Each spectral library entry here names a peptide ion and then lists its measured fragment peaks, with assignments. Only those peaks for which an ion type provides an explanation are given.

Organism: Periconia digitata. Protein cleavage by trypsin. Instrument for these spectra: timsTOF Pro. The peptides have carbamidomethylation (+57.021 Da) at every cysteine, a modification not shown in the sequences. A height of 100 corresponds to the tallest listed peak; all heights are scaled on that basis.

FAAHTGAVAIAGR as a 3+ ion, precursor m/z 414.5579
215.110	2	y2-NH3
285.167	2	y3-H2O
303.176	16	y3
310.149	3	internal AHT
399.211	3	a4
416.256	48	y4
427.211	15	b4
468.257	3	y10-NH3^2
470.270	2	y5-NH3
487.294	71	y5
528.266	7	b5
547.804	6	y12^2
567.268	15	b6-H2O
585.279	12	b6
586.366	4	y6
628.314	23	a7
638.298	18	b7-H2O
656.310	100	b7
714.432	12	y8
727.383	13	a8
755.374	26	b8
798.424	4	a9
815.467	27	y9
826.417	32	b9
952.530	2	y10
How sure: firm, 99%

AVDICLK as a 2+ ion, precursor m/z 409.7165
268.131	2	b3-H2O
286.138	3	b3
389.148	7	internal DIC
420.225	12	y3
533.304	9	y4
630.329	2	y5-H2O
648.332	100	y5
747.397	9	y6
How sure: good, 90%

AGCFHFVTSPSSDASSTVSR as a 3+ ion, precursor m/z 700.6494
361.216	2	y3
387.149	6	internal PSSD
446.705	4	y9-NH3^2
458.183	3	internal PSSDA
460.699	1	b8^2
462.262	6	y4
531.266	2	internal FHFV
538.248	10	y11-H2O^2
549.292	29	y5
582.264	3	y12-NH3^2
630.782	8	b12-H2O^2
636.326	61	y6
707.365	30	y7
720.290	5	b6
732.802	17	b14^2
767.320	4	b15-H2O^2
776.326	6	b15^2
791.361	2	a7
819.357	20	b7
822.387	18	y8
861.360	2	b17-H2O^2
892.410	2	y9-NH3
902.390	6	b8-H2O
909.420	25	y9
920.403	32	b8
963.405	4	b19^2
978.445	6	y10-H2O
989.419	37	b9-H2O
996.454	7	y10
1007.433	51	b9
1075.505	1	y11-H2O
1093.509	100	y11
1104.486	3	b10
1173.516	7	b11-H2O
1180.542	18	y12
1191.519	14	b11
1281.588	4	y13
1393.563	33	b13
2099.936	87	prec
How sure: firm, 99%

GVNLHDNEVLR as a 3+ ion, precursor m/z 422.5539
288.198	7	y2
387.268	5	y3
516.310	4	y4
613.337	5	y5-NH3
630.350	22	y5
727.368	4	y6-H2O
733.321	3	b7-NH3
745.380	59	y6
865.425	16	y7-NH3
882.443	100	y7
995.529	15	y8
1092.530	11	y9-NH3
1109.554	54	y9
How sure: firm, 99%